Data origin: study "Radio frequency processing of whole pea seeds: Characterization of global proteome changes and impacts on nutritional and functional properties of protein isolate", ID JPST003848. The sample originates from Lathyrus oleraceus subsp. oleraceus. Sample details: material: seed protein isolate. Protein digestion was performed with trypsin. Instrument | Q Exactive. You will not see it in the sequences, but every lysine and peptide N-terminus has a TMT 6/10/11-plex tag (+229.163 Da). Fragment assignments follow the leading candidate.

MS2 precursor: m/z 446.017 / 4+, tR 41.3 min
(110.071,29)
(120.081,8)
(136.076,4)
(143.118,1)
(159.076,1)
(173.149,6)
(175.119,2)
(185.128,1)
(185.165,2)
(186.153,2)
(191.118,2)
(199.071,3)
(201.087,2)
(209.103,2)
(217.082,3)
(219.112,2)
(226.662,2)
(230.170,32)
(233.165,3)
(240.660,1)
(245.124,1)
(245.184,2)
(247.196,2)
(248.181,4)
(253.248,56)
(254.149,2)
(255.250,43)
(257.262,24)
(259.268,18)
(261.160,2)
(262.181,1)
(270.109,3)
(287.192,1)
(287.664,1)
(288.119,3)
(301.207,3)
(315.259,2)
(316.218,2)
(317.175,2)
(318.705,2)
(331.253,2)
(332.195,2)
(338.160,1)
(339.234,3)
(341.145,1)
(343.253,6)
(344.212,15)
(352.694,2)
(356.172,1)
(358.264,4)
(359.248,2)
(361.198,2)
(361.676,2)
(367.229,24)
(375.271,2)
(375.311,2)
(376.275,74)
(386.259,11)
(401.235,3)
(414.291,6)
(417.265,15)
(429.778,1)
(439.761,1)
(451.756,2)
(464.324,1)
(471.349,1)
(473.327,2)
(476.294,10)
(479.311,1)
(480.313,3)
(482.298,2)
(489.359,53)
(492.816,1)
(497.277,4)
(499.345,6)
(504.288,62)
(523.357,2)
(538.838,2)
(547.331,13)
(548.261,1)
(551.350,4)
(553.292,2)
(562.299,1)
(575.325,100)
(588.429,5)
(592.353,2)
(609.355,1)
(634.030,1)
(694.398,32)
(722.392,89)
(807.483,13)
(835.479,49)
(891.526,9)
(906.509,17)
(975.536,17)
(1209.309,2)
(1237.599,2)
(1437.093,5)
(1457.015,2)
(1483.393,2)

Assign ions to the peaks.
110.071 (imm H), 120.081 (imm F), 159.076 (int. AS), 185.128 (int. LA), 191.118 (int. AF-CO), 199.071 (int. SE-H2O), 201.087 (int. EA), 209.103 (int. HA), 217.082 (int. SE), 219.112 (int. AF), 230.170 (whole tag), 233.165 (int. FL-CO), 245.184 (y2++), 261.160 (int. FL), 270.109 (int. ASE-H2O), 288.119 (int. ASE), 332.195 (int. AFL), 339.234 (a1+), 352.694 (b4-H2O++), 356.172 (int. HAF), 358.264 (y1-H2O+), 359.248 (y1-NH3+), 367.229 (b1+), 376.275 (y1+), 471.349 (y2-H2O+), 476.294 (a2+), 489.359 (y2+), 497.277 (b7++), 504.288 (b2+), 547.331 (a3+), 575.325 (b3+), 588.429 (y3+), 694.398 (a4+), 722.392 (b4+), 807.483 (a5+), 835.479 (b5+), 906.509 (b6+), 975.536 (b7-H2O+)

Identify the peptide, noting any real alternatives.
HHAFLASEAVIK
Certainty: confident

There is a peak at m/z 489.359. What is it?
The identity of the m/z 489.359 peak is y2+: the last 2 residues (IK), charge 1+.